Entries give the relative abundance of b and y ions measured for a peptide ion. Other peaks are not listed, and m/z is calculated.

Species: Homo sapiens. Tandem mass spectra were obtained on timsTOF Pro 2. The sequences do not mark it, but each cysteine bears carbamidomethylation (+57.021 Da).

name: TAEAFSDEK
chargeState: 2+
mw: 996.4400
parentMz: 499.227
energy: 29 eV
x: [276.155, 302.135, 373.172, 391.182, 478.214, 625.283, 696.320, 825.362, 896.400]
intensity: [233, 301, 157, 148, 534, 399, 1000, 453, 193]
ion: ["y2", "b3", "b4", "y3", "y4", "y5", "y6", "y7", "y8"]

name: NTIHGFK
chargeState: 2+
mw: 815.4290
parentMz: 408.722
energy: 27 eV
x: [294.181, 351.203, 488.262, 523.262, 601.346, 702.393]
intensity: [175, 798, 1000, 148, 310, 148]
ion: ["y2", "y3", "y4", "b5", "y5", "y6"]

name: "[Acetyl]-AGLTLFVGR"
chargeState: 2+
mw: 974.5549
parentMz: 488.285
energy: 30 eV
x: [232.140, 284.160, 331.209, 385.208, 478.277, 498.292, 591.361, 692.409, 805.493, 862.515]
intensity: [252, 86, 450, 219, 464, 73, 1000, 669, 66, 166]
ion: ["y2", "b3", "y3", "b4", "y4", "b5", "y5", "y6", "y7", "y8"]

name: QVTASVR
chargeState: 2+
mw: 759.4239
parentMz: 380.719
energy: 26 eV
x: [228.134, 274.187, 329.182, 432.257, 487.251, 533.304, 586.320, 632.373]
intensity: [22, 69, 20, 848, 71, 1000, 19, 140]
ion: ["b2", "y2", "b3", "y4", "b5", "y5", "b6", "y6"]

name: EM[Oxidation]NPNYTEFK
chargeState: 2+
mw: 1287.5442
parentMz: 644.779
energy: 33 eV
x: [277.085, 294.181, 391.128, 423.224, 488.181, 524.271, 602.224, 687.335, 765.287, 801.378, 866.335, 898.430, 1012.473]
intensity: [661, 458, 407, 695, 373, 966, 356, 203, 441, 458, 746, 1000, 169]
ion: ["b2", "y2", "b3", "y3", "b4", "y4", "b5", "y5", "b6", "y6", "b7", "y7", "y8"]

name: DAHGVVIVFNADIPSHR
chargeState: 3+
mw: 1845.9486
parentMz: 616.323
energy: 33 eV
x: [305.177, 312.178, 324.130, 362.690, 381.152, 398.209, 399.210, 455.230, 480.220, 496.263, 526.780, 562.298, 578.299, 579.289, 609.347, 684.375, 692.373, 724.374, 791.441, 795.411, 909.454, 938.509, 1056.522]
intensity: [228, 34, 360, 163, 259, 65, 148, 111, 298, 1000, 169, 200, 98, 351, 449, 114, 415, 363, 222, 126, 65, 31, 141]
ion: ["y5(2+)", "y2", "b3", "y6(2+)", "b4", "y7(2+)", "y3", "y8(2+)", "b5", "y4", "b10(2+)", "b11(2+)", "y10(2+)", "b6", "y5", "y12(2+)", "b7", "y6", "b8", "y7", "y8", "b9", "y9"]

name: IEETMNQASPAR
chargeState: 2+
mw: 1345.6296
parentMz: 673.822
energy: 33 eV
x: [372.177, 501.278, 604.265, 743.379, 874.420]
intensity: [316, 921, 631, 1000, 631]
ion: ["b3", "y5", "b5", "y7", "y8"]

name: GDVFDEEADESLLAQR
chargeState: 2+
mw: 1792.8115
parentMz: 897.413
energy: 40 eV
x: [272.124, 303.178, 374.215, 419.193, 487.299, 534.219, 600.383, 663.262, 687.415, 792.305, 816.457, 863.342, 931.484, 978.369, 1002.521, 1131.564, 1375.634]
intensity: [383, 495, 589, 580, 1000, 122, 374, 626, 122, 365, 402, 93, 561, 93, 505, 215, 346]
ion: ["b3", "y2", "y3", "b4", "y4", "b5", "y5", "b6", "y6", "b7", "y7", "b8", "y8", "b9", "y9", "y10", "y12"]

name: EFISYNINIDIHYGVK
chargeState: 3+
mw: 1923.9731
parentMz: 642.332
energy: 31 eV
x: [277.118, 303.203, 358.708, 390.202, 416.222, 466.266, 477.234, 529.785, 586.327, 603.325, 643.349, 716.409, 724.880, 768.396, 824.938, 831.436, 944.520, 981.468, 1058.563, 1171.647]
intensity: [690, 394, 930, 648, 986, 732, 507, 774, 648, 845, 493, 408, 845, 1000, 493, 324, 366, 380, 634, 324]
ion: ["b2", "y3", "y6(2+)", "b3", "y7(2+)", "y4", "b4", "y9(2+)", "y10(2+)", "y5", "y11(2+)", "y6", "y12(2+)", "y13(2+)", "y14(2+)", "y7", "y8", "b8", "y9", "y10"]

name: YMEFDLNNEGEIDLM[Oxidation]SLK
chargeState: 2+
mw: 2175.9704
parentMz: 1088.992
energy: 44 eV
x: [295.111, 347.229, 424.154, 571.222, 607.348, 686.249, 722.375, 799.333, 835.459, 913.376, 1156.462]
intensity: [1000, 156, 562, 328, 469, 406, 344, 156, 625, 219, 156]
ion: ["b2", "y3", "b3", "b4", "y5", "b5", "y6", "b6", "y7", "b7", "b9"]

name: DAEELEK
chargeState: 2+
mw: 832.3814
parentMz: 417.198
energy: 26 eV
x: [276.155, 316.114, 389.239, 518.282, 647.325, 687.283]
intensity: [173, 376, 398, 542, 1000, 180]
ion: ["y2", "b3", "y3", "y4", "y5", "b6"]

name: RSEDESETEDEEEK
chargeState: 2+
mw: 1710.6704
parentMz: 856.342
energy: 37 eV
x: [405.198, 488.210, 534.241, 649.268, 704.285, 1178.444, 1224.475]
intensity: [891, 326, 957, 1000, 239, 630, 500]
ion: ["y3", "b4", "y4", "y5", "b6", "b10", "y10"]